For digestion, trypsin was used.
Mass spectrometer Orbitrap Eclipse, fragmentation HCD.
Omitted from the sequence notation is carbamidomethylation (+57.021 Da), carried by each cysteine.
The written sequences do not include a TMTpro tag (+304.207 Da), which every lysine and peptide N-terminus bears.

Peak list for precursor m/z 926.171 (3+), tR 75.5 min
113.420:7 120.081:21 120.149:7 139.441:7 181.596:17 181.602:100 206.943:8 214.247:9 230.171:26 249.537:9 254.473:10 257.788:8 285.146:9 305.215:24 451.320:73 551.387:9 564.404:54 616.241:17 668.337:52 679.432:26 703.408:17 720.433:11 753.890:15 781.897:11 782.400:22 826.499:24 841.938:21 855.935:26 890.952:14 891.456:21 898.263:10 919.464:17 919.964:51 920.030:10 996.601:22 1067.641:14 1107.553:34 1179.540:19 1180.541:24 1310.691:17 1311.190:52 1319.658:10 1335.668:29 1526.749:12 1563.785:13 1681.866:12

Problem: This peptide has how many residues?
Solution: 21 residues.

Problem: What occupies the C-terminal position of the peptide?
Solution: K (lysine).

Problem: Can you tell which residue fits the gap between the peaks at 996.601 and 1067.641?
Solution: Gap 71.040: alanine (A), residue mass 71.037.

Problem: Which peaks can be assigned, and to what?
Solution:
* 120.081 = Imm-F
* 305.215 = intact tag
* 451.320 = y1+
* 564.404 = y2+
* 616.241 = PGCSVD internal
* 668.337 = b10++
* 679.432 = y3+
* 703.408 = b4-NH3+
* 720.433 = b4+
* 781.897 = b13++
* 826.499 = y4+
* 890.952 = b15++
* 891.456 = b15++ iso1
* 919.464 = b16++
* 996.601 = y6+
* 1067.641 = y7+
* 1335.668 = b10+

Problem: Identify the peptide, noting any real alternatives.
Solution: ATSRPGCSVDLGGFAGLFDLK [firm, 99%]

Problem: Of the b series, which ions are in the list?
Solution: b4, b10, b13, b15 and b16.

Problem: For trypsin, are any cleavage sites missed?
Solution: No missed cleavages.

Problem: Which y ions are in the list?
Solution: y1, y2, y3, y4, y6 and y7.